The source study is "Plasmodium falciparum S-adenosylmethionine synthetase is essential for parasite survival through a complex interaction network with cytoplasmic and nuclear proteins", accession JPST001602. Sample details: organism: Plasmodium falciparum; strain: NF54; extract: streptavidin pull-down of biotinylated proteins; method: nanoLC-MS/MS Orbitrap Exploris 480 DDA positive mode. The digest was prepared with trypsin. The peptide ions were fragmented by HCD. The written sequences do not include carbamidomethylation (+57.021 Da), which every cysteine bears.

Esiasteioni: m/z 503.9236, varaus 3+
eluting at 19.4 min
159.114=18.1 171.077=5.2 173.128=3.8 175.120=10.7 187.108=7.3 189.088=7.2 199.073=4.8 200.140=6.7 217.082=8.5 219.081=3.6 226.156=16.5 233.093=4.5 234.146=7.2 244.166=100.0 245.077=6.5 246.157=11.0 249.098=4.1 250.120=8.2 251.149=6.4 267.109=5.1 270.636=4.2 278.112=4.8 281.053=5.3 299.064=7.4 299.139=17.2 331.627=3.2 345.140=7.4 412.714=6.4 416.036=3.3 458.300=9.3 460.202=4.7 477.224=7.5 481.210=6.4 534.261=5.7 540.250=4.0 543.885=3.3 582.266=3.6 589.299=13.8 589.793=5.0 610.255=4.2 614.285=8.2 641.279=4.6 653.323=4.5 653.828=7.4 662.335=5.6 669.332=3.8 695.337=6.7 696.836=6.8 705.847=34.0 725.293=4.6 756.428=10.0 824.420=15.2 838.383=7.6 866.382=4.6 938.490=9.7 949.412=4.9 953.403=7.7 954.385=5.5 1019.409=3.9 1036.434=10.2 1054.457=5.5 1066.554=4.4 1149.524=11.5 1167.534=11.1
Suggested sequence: VSEQQHDIDTLPK
Match probability: 0.99
Alternatives: none
PTMs: none
Chemical formula: C64H104N18O24
Calculated mass: 1508.7471 Da
Mass error: +1.2 ppm
Matched intensity: 42%
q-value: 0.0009
Neutral mass: 1508.749 Da
Order not fixed by the main ion series: E3-Q4, H6-D9, T10-L11, P12-K13
Peak assignments: 159.11 = a2, 187.11 = b2, 226.16 = y2-H2O, 244.17 = y2, 345.14 = internal-SEQ, 458.30 = y4, 589.30 = y10-NH3^2+, 653.32 = y11-H2O^2+, 662.34 = y11^2+, 696.84 = y12-H2O^2+, 705.85 = y12^2+, 938.49 = y8, 1066.55 = y9